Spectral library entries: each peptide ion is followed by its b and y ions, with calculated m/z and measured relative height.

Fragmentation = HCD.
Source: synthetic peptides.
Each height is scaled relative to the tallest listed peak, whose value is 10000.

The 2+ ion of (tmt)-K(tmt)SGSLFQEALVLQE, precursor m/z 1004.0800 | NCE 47
148.060,851 y_1; 587.428,2766 b_1; 603.866,10000 b_7^2+; 668.387,5000 b_8^2+; 674.460,851 b_2; 703.906,851 b_9^2+; 731.482,638 b_3; 818.514,2553 b_4
931.598,2021 b_5; 1078.666,1809 b_6; 1206.725,745 b_7; 1335.767,426 b_8

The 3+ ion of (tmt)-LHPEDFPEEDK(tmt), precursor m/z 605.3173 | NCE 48
240.660,700 b_2^2+; 289.187,200 b_3^2+; 343.254,10000 b_1; 353.708,900 b_4^2+; 376.276,4299 y_1; 411.221,1600 b_5^2+; 480.313,9399 b_2; 491.303,1500 y_2
620.345,1600 y_3; 706.409,200 b_4; 749.388,1200 y_4; 821.435,900 b_5; 846.441,700 y_5

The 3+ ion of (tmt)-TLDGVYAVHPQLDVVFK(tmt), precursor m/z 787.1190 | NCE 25
587.855,10000 y_8^2+; 593.327,10000 b_9^2+; 1048.588,5000 b_8; 1174.703,5000 y_8

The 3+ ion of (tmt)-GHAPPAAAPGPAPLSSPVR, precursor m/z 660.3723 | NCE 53
175.119,1600 y_1; 212.629,1200 b_2^2+; 248.147,1500 b_3^2+; 287.192,2900 b_1; 296.674,3401 b_4^2+; 345.200,100 b_5^2+; 371.240,800 y_3; 378.224,200 y_7^2+
380.719,600 b_6^2+; 416.237,200 b_7^2+; 424.251,8501 b_2; 458.272,500 y_4; 495.288,10000 b_3; 545.304,1300 y_5; 592.340,400 b_4; 658.388,700 y_6
755.441,1400 y_7; 760.430,200 b_6; 826.478,300 y_8; 923.531,200 y_9; 980.552,400 y_10; 1077.605,300 y_11

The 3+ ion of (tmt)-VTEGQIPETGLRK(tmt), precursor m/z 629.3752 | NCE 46
329.239,6499 b_1; 376.276,6201 y_1; 402.269,2800 y_5^2+; 430.286,3000 b_2; 532.377,300 y_2; 559.329,5200 b_3; 616.350,6001 b_4; 664.398,1000 y_10^2+
702.482,600 y_4; 728.920,300 y_11^2+; 744.409,10000 b_5; 779.444,600 y_12^2+; 803.530,1801 y_5; 857.493,3000 b_6; 932.573,500 y_6; 1029.625,9302 y_7
1083.588,300 b_8; 1142.709,1000 y_8; 1327.790,1000 y_10; 1557.880,700 y_12

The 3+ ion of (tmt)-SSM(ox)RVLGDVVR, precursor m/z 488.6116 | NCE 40
175.119,10000 y_1; 274.187,698 y_2; 317.202,930 b_1; 354.189,465 b_4^2+; 373.256,8140 y_3; 404.234,2094 b_2; 457.283,2094 y_8^2+; 488.283,1628 y_4
488.776,233 b_7^2+; 545.304,6045 y_5; 546.289,4419 b_8^2+; 551.270,233 b_3; 595.824,465 b_9^2+; 658.388,3721 y_6; 757.457,1860 y_7

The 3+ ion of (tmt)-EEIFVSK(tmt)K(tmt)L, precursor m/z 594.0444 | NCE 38
359.213,7500 b_1; 423.812,1100 y_3^2+; 467.328,4199 y_4^2+; 488.255,10000 b_2; 489.360,3501 y_2; 516.863,3201 y_5^2+; 590.397,7598 y_6^2+; 601.339,6299 b_3
646.387,1801 b_7^2+; 646.939,5298 y_7^2+; 711.460,5498 y_8^2+; 748.408,4500 b_4; 846.618,600 y_3; 847.476,2400 b_5; 933.650,2500 y_4; 1032.718,1200 y_5
1179.786,1000 y_6

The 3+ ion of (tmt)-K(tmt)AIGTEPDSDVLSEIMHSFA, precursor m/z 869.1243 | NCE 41
294.218,300 b_1^2+; 329.736,600 b_2^2+; 386.278,500 b_3^2+; 414.789,600 b_4^2+; 461.214,500 y_4; 465.313,900 b_5^2+; 529.834,2600 b_6^2+; 578.361,200 b_7^2+
587.428,600 b_1; 635.874,1801 b_8^2+; 658.465,500 b_2; 679.390,400 b_9^2+; 736.904,10000 b_10^2+; 771.549,500 b_3; 786.438,2900 b_11^2+; 828.571,200 b_4
842.980,900 b_12^2+; 886.496,500 b_13^2+; 929.618,300 b_5; 951.017,200 b_14^2+; 1058.661,800 b_6; 1472.800,200 b_10

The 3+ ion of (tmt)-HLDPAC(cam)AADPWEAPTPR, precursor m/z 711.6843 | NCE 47
175.119,1400 y_1; 184.118,200 b_1^2+; 272.172,1400 y_2; 298.174,5000 b_3^2+; 346.700,1500 b_4^2+; 367.229,5298 b_1; 373.219,200 y_3; 382.219,500 b_5^2+
462.234,100 b_6^2+; 470.272,1200 y_4; 480.313,1700 b_2; 541.309,2400 y_5; 595.340,10000 b_3; 670.352,1000 y_6; 692.393,400 b_4; 763.430,1000 b_5
856.431,500 y_7; 953.484,1400 y_8

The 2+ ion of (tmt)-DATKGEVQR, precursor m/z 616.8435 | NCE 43
175.119,10000 y_1; 294.659,800 y_5^2+; 303.178,1466 y_2; 345.197,4133 b_1; 517.282,7466 b_3; 588.310,8667 y_5; 645.377,800 b_4; 888.490,6401 y_8
930.509,533 b_7

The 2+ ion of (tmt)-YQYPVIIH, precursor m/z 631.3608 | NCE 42
156.077,10000 y_1; 269.161,1300 y_2; 382.245,100 y_3; 393.234,1899 b_1; 521.292,6099 b_2; 684.355,6401 b_3; 781.408,1000 b_4; 880.477,2300 b_5
993.561,400 b_6